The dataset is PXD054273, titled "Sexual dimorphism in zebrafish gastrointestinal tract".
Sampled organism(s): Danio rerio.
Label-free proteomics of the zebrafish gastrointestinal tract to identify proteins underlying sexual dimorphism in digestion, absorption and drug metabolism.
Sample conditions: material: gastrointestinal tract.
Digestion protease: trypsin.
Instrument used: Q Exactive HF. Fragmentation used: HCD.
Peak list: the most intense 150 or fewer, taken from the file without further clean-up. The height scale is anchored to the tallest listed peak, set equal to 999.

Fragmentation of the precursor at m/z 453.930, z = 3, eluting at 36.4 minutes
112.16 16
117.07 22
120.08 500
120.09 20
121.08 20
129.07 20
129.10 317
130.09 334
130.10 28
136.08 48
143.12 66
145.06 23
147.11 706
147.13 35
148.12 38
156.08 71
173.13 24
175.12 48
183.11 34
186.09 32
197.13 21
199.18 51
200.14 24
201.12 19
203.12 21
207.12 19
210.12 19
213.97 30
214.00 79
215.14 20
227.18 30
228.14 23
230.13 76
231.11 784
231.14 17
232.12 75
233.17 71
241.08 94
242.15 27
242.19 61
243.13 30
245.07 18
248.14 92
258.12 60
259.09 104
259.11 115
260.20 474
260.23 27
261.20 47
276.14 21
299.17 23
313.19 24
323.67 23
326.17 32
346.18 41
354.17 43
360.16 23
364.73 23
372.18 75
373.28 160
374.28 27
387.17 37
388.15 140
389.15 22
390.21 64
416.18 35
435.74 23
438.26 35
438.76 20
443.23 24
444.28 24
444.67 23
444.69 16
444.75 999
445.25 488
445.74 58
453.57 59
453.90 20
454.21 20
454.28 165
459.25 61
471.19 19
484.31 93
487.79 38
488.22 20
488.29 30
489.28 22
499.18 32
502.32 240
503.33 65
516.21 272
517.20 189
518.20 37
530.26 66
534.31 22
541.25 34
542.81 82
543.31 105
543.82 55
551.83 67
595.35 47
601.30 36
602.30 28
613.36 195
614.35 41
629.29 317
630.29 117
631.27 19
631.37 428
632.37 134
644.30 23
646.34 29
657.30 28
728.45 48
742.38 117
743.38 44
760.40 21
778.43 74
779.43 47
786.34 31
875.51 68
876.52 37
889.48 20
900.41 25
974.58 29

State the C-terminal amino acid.
That is lysine (K).

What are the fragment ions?
117.07 -> a_2; 120.08 -> immonium F; 121.08 -> immonium F+i; 129.10 -> y_1-H2O; 130.09 -> y_1-NH3; 145.06 -> b_2; 147.11 -> y_1; 148.12 -> y_1+i; 299.17 -> GIQ internal; 364.73 -> y_6^2; 438.26 -> y_7^2; 438.76 -> y_7^2+i; 444.28 -> y_4; 454.28 -> RPLS internal; 487.79 -> y_8^2; 488.29 -> y_8^2+i; 542.81 -> y_9-H2O^2; 543.31 -> y_9-NH3^2; 543.82 -> y_9-NH3^2+i; 551.83 -> y_9^2; 728.45 -> y_6; 760.40 -> b_7; 875.51 -> y_7; 876.52 -> y_7+i; 974.58 -> y_8

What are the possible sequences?
SGIQVFQRPLSK
P(correct): 0.95

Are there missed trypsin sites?
Missed sites: 0.

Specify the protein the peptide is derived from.
Alpha-galactosidase (naga, A0A0R4IJL2), residues 323 to 334.